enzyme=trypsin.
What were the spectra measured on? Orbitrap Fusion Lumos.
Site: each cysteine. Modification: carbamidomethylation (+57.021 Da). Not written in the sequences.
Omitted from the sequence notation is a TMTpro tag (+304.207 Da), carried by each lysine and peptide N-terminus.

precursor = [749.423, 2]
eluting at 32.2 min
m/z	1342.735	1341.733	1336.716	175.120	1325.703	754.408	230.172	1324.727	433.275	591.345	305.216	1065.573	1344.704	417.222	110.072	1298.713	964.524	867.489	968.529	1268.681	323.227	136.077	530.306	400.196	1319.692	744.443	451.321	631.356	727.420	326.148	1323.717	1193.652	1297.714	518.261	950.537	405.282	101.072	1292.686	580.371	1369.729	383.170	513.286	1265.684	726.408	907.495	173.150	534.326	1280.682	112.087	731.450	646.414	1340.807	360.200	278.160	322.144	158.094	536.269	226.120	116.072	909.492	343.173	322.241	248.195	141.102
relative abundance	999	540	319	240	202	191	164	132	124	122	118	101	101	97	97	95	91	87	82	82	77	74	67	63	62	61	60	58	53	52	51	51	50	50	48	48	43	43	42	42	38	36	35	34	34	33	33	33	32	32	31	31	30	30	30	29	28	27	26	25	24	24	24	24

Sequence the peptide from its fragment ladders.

The precursor ion at m/z 749.423 carries charge 2+, so its neutral mass is 1496.831 Da.

Series: y; read from: C-terminus; start: water plus a proton (19.018):
y1 175.120: +156.102 = R
y3 360.200: +185.080 = tentatively A + N, or G + Q, order unknown
y4 417.222: +57.022 = G
y5 530.306: +113.084 = L/I
y6 631.356: +101.050 = T
y7 744.443: +113.087 = L/I
y8 907.495: +163.052 = Y
y9 964.524: +57.029 = G
y10 1065.573: +101.049 = T
What is left from the last y ion to MH+: 432.27 = Q with the terminal +304.21

b series, N-terminal residue first, counted from a proton (1.007):
b1 433.275: +432.268 = Q with the terminal +304.21
b2 534.326: +101.051 = T
b3 591.345: +57.019 = G
b4 754.408: +163.063 = Y
b5 867.489: +113.081 = L/I
b 1323.717: +456.228 = an unread stretch
Subtract the last b ion from the whole peptide (MH+, less water): 156.11 = R

Result: QTGYLTLG{185.080}R, incomplete where a mass is shown. Mass does not tell L from I, so L stands for either.

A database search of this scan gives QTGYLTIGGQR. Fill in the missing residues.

The gap of 185.080 is GQ, calculated 185.080.
Peptide mass: 1496.827 Da (calculated).

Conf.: confident, 99%
Peak annotations: 101.07 [Imm-Q]; 112.09 [Imm-R-NH3]; 136.08 [Imm-Y]; 158.09 [y1-NH3]; 175.12 [y1]; 305.22 [cleaved tag]; 343.17 [y3-NH3]; 360.20 [y3]; 400.20 [y4-NH3]; 405.28 [a1]; 417.22 [y4]; 433.28 [b1]; 513.29 [y5-NH3]; 530.31 [y5]; 534.33 [b2]; 591.35 [b3]; 631.36 [y6]; 726.41 [a4]; 727.42 [y7-NH3]; 744.44 [y7]; 754.41 [b4]; 867.49 [b5]; 907.50 [y8]; 950.54 [b6-H2O]; 964.52 [y9]; 1065.57 [y10]; 1323.72 [b10]